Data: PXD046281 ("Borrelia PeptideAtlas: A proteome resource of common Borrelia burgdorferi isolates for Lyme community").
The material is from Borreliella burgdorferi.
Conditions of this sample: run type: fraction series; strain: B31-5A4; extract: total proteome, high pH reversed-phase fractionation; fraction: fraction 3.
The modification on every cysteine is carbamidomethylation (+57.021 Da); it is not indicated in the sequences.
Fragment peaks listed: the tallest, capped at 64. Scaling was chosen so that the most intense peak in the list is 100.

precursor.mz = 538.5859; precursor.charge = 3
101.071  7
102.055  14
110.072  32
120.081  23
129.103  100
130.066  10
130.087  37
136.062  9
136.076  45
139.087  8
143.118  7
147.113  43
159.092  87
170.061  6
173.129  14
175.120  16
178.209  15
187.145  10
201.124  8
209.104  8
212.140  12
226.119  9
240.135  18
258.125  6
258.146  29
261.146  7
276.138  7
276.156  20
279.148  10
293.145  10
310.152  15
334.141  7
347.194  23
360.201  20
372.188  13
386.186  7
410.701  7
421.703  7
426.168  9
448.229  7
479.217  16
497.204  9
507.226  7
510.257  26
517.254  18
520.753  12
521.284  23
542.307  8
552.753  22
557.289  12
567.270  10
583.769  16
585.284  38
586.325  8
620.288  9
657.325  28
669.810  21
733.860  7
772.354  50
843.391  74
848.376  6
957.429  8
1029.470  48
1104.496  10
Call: M[+15.9949]KTAHWADFYAEK, probability 99%
Formula: C74H104N18O21S; Backbone bonds with an ion: 11 of 12; Residues the ladder does not order: T3-A4
What each peak is:
imm(E)	102.055
imm(H)	110.072
imm(F)	120.081
y1-H2O	129.103
y1-NH3	130.087
imm(Y)	136.076
y1	147.113
imm(W)	159.092
int. AH	209.104
b2-CH4SO	212.140
b2-H2O	258.125
y2-H2O	258.146
b2	276.138
y2	276.156
b5²⁺	293.145
int. TAH	310.152
int. ADF	334.141
y3	347.194
b6²⁺	386.186
b7²⁺	421.703
int. DFY	426.168
b8²⁺	479.217
int. ADFY	497.204
y4	510.257
precursor-CH4SO³⁺	517.254
b5-CH4SO	521.284
b9²⁺	552.753
a5	557.289
b5-H2O	567.270
y9²⁺	583.769
b5	585.284
y5	657.325
y12²⁺	733.860
y6	772.354
y7	843.391
b8	957.429
y8	1029.470
b9	1104.496